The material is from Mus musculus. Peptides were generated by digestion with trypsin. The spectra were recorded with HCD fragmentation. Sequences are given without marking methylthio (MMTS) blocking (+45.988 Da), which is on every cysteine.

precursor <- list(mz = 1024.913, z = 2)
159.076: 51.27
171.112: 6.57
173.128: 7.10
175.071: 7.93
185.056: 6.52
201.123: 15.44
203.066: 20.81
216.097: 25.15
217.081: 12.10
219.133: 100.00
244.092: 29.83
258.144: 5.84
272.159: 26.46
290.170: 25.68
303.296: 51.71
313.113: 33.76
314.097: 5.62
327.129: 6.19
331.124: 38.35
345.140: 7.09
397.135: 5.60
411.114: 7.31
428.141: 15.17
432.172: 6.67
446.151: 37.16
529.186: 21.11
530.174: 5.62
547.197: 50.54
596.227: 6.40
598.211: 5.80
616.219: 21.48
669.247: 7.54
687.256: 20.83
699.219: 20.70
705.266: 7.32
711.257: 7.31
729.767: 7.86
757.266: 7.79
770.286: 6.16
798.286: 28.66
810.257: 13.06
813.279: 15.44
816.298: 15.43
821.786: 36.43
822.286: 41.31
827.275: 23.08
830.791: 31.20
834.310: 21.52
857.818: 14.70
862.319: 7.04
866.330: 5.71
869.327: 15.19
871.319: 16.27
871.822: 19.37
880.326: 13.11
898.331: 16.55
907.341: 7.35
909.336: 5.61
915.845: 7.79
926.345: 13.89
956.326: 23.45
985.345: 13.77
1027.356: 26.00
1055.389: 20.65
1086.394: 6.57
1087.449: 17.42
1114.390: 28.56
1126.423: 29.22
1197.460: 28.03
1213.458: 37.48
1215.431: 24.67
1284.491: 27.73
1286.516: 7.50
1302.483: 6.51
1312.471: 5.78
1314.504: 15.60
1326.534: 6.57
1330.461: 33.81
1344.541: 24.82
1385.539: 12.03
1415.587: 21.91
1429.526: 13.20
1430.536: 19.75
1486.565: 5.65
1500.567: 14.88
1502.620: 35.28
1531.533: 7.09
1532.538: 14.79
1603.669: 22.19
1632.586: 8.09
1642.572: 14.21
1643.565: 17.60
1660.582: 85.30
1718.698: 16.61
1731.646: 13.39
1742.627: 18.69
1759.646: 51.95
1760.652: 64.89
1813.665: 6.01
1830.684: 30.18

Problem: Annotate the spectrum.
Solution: 159.08 = internal SA; 171.11 = internal VA; 175.07 = a2; 185.06 = b2-H2O; 201.12 = y2-H2O; 203.07 = b2; 216.10 = internal SQ; 217.08 = internal DT; 219.13 = y2; 244.09 = internal QD; 258.14 = internal VAS; 272.16 = y3-H2O; 290.17 = y3; 313.11 = b3-H2O; 314.10 = b3-NH3; 327.13 = internal QDT-H2O; 331.12 = b3; 345.14 = internal QDT; 428.14 = b4-H2O; 432.17 = internal SQDT; 446.15 = b4; 529.19 = b5-H2O; 530.17 = b5-NH3; 547.20 = b5; 616.22 = b6-H2O; 687.26 = b7-H2O; 705.27 = b7; 757.27 = b14-H2O++; 816.30 = b8-H2O; 821.79 = b15-H2O++; 822.29 = b15-NH3++; 830.79 = b15++; 834.31 = b8; 871.32 = b16-H2O++; 871.82 = b16-NH3++; 880.33 = b16++; 907.34 = b17-NH3++; 915.85 = b17++; 1087.45 = y10; 1326.53 = y12-H2O; 1344.54 = y12; 1415.59 = y13; 1502.62 = y14; 1531.53 = b14; 1603.67 = y15; 1632.59 = a15; 1642.57 = b15-H2O; 1643.57 = b15-NH3; 1660.58 = b15; 1718.70 = y16; 1731.65 = a16; 1742.63 = b16-NH3; 1759.65 = b16; 1760.65 = b16 iso1; 1813.67 = b17-NH3; 1830.68 = b17

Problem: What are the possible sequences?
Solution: DSQDTSAEQSDHDDEVASL, almost certain

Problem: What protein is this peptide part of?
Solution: Enhancer of mRNA-decapping protein 4 (Edc4, Q3UJB9), residues 875 to 893.

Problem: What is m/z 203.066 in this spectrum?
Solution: At m/z 203.066: b2, corresponding to the first 2 residues (DS), charge 1+.

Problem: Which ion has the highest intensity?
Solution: For m/z 219.133, the assignment is y2: the last 2 residues (SL), charge 1+.